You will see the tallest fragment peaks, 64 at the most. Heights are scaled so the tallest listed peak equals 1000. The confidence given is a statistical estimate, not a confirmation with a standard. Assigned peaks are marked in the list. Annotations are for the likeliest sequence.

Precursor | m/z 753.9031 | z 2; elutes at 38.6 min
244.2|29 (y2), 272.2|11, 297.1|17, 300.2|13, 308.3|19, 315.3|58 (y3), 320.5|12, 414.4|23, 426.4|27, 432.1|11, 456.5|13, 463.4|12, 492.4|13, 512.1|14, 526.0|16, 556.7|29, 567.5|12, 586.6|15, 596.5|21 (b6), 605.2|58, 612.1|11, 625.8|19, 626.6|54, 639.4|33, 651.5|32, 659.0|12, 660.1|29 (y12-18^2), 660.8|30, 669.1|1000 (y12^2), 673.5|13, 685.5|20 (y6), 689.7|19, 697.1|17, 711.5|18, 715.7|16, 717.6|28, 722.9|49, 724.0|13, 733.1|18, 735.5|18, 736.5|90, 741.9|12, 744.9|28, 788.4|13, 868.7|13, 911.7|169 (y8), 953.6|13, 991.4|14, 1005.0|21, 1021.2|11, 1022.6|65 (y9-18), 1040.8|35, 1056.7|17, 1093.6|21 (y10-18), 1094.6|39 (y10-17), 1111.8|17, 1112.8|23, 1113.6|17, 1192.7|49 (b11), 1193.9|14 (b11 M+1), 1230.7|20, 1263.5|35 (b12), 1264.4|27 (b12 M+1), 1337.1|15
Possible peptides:
- AVPQAEPEVRDAPK (very strong, 99%)
Mods: none | Error: +5.2 ppm | Matched intensity: 59% | Bond coverage: 5 of 13 | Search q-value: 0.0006 | Source protein: ATP-dependent Clp protease ATP-binding subunit ClpA (clpA, A0A4R0BS06) | Location: 805-818 | Taxon: Rhizobium leguminosarum | Residues the ladder does not order: A1-V2, P3-E6, P7-E8, V9-D11, P13-K14

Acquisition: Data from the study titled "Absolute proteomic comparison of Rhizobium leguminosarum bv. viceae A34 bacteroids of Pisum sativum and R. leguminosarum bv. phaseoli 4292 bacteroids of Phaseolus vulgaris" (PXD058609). The protease used was trypsin. For these measurements the instrument was LTQ Orbitrap and fragmentation was done by CID. Expect fragment mass errors of up to 0.5 m/z.